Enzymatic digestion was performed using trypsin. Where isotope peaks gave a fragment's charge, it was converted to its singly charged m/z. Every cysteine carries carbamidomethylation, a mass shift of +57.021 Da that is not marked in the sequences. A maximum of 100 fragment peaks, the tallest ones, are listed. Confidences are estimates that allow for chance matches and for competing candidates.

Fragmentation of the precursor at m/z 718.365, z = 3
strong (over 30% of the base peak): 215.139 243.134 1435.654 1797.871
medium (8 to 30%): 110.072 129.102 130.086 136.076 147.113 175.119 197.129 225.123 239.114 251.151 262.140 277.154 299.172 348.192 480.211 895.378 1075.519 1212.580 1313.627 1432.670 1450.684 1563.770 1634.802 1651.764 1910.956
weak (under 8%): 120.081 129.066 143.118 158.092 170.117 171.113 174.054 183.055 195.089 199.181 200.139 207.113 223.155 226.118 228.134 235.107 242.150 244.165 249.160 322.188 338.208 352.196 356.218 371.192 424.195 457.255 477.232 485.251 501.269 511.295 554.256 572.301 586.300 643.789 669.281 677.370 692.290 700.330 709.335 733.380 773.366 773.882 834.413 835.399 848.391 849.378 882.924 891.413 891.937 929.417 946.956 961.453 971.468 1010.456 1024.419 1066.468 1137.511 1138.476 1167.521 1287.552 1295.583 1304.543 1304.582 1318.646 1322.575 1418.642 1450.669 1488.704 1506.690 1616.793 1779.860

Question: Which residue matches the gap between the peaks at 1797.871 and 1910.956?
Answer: The match is leucine or isoleucine (L/I): gap 113.085, residue mass 113.084.

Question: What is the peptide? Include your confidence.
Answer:
* EIIYALHTHNIRPDSMDK	99%

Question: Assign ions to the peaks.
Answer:
a2	215.14
b2	243.13
y15	1797.87
y11	1313.63
imm. H	110.07
imm. Y	136.08
y12	1450.68
y10	1212.58
y14	1634.80
y1	147.11
y1-18	129.10
y12-18	1432.67
y1-17	130.09
y16	1910.96
y13	1563.77
IY internal	277.15
y4	480.21
IYA internal	348.19
HT internal	239.11
y2	262.14
b2-18	225.12
LH internal	251.15
y9	1075.52
IY-28 internal	249.16
y15-18	1779.86
b3-18	338.21
b3	356.22
y6	692.29
YA internal	235.11
y14-18	1616.79
b4-18	501.27
ALH internal	322.19
YA-28 internal	207.11
NI-28 internal	200.14
YALH internal	485.25
LH-28 internal	223.16
NI internal	228.13
y7	848.39
LHT internal	352.20
y13-17^2	773.88

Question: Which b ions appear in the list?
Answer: b2 and b3.

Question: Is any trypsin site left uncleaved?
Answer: No missed cleavages.

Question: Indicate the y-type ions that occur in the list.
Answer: y1, y2, y4, y6, y7, y9, y10, y11, y12, y13, y14, y15 and y16.

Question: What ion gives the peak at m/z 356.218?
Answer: The annotation at m/z 356.218 is b3, which stands for the first 3 residues (EII), charge 1+.